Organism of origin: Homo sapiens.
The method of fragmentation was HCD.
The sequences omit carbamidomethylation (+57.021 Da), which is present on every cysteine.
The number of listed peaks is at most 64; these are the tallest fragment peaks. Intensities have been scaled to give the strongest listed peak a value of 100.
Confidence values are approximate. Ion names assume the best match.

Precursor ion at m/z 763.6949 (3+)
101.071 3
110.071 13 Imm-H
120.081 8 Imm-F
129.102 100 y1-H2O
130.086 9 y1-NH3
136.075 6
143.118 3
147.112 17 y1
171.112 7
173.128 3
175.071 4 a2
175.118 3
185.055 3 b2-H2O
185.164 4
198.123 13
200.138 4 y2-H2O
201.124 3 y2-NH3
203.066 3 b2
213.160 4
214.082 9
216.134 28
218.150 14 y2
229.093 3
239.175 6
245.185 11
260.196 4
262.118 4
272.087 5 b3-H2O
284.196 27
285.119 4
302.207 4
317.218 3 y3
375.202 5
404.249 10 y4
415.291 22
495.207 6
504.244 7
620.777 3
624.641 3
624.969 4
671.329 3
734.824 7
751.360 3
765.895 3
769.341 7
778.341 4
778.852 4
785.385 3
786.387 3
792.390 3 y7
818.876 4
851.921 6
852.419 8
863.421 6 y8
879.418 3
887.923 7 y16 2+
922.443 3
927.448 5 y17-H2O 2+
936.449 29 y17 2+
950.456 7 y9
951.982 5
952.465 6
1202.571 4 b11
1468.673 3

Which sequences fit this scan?
DSSKPPFSLENHSACLDSVAK
Est. probability: 99%
Alternatives: none close

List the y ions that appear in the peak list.
y1, y2, y3, y4, y7, y8, y9, y16 and y17.

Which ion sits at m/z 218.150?
The signal at m/z 218.150 corresponds to y2, namely the last 2 residues (AK), charge 1+.

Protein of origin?
Retinoic acid-induced protein 1 (RAI1, Q7Z5J4), residues 635 to 655.